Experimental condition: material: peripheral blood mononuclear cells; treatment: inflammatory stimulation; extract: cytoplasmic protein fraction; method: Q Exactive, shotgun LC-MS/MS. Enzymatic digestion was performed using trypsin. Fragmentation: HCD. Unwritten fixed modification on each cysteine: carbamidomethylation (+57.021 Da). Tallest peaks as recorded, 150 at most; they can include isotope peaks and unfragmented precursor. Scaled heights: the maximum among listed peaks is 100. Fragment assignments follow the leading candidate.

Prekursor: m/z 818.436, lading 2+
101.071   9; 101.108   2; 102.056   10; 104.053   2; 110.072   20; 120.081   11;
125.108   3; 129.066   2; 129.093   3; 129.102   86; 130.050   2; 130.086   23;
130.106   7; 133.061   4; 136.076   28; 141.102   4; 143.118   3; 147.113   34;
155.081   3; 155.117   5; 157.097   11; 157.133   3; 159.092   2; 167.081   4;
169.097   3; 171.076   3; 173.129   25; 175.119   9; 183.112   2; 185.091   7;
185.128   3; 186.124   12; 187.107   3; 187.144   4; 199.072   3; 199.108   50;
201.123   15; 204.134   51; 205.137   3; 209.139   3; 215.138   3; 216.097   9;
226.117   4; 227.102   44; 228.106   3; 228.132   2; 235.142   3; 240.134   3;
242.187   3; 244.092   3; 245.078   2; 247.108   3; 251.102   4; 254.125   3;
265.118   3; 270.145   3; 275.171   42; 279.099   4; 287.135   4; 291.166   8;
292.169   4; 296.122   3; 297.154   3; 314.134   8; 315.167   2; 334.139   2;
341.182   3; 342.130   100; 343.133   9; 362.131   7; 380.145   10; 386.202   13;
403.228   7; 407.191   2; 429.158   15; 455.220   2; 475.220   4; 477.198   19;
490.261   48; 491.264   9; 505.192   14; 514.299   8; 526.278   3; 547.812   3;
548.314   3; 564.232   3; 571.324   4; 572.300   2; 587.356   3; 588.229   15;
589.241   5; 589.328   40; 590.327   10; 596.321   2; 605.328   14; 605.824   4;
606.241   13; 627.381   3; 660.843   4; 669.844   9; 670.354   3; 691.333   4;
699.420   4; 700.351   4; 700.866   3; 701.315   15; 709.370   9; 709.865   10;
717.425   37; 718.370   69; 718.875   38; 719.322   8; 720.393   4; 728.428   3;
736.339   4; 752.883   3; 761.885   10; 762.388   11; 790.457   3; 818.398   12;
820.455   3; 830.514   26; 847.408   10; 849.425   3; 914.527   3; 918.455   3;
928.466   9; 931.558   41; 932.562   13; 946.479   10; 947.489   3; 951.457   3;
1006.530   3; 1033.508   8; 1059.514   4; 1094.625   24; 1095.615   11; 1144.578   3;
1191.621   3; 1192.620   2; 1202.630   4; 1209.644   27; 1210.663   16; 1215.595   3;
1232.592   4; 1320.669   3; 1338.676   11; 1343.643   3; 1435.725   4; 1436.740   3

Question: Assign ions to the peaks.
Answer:
m/z 342.13: PED internal
m/z 129.10: y1-H2O
m/z 718.37: y13++
m/z 204.13: y2
m/z 199.11: PE-CO internal
m/z 490.26: y5
m/z 227.10: PE internal
m/z 275.17: y3
m/z 931.56: y9
m/z 589.33: y6
m/z 718.88: y13++ 13C
m/z 717.43: y7
m/z 147.11: y1
m/z 136.08: Imm-Y
m/z 1209.64: y11
m/z 830.51: y8
m/z 173.13: a2
m/z 1094.63: y10
m/z 130.09: y1-NH3
m/z 201.12: b2
m/z 429.16: SPED internal
m/z 505.19: PEDY internal
m/z 605.33: y11++
m/z 386.20: y4-NH3
m/z 606.24: PEDYT internal
m/z 932.56: y9 13C
m/z 186.12: y2-H2O
m/z 1338.68: y12
m/z 157.10: SP-CO internal
m/z 762.39: y14++ 13C
m/z 590.33: y6 13C
m/z 102.06: Imm-E
m/z 709.87: y13-NH3++
m/z 380.15: DYT internal
m/z 761.89: y14++
m/z 101.07: Imm-Q
m/z 216.10: SQ internal
m/z 669.84: y12++
m/z 491.26: y5 13C
m/z 343.13: PED internal 13C
m/z 709.37: y13-H2O++
m/z 719.32: PEDYTL internal
m/z 314.13: SPE internal
m/z 362.13: DYT-H2O internal
m/z 403.23: y4
m/z 185.09: SP internal
m/z 130.11: y1-H2O 13C
m/z 251.10: DY-CO internal
m/z 167.08: SP-H2O internal
m/z 699.42: y7-H2O
m/z 287.14: SQA internal
m/z 279.10: DY internal
m/z 1435.73: y13
m/z 571.32: y6-H2O
m/z 187.14: TL-CO internal
m/z 605.82: y11++ 13C
m/z 660.84: y12-H2O++
m/z 215.14: TL internal
m/z 752.88: y14-H2O++
m/z 548.31: y10++ 13C
m/z 265.12: YT internal
m/z 242.19: LK internal
m/z 297.15: VSQ-H2O internal
m/z 1436.74: y13 13C
m/z 187.11: y2-NH3
m/z 247.11: YT-H2O internal
m/z 228.11: PE internal 13C
m/z 205.14: y2 13C
m/z 1320.67: y12-H2O
m/z 296.12: SPE-H2O internal
m/z 547.81: y10++
m/z 1191.62: y11-H2O
m/z 914.53: y9-NH3
m/z 1192.62: y11-H2O 13C
m/z 596.32: y11-H2O++
m/z 572.30: y6-NH3
m/z 245.08: ED internal
m/z 129.07: AG internal
m/z 101.11: Imm-K
m/z 183.11: b2-H2O
m/z 315.17: VSQ internal

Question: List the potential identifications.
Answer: LSPEDYTLKVSQAGK - 0.99

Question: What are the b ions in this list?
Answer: b2.

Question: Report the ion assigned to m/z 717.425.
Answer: m/z 717.425 is identified as y7, representing the last 7 residues (KVSQAGK), charge 1+.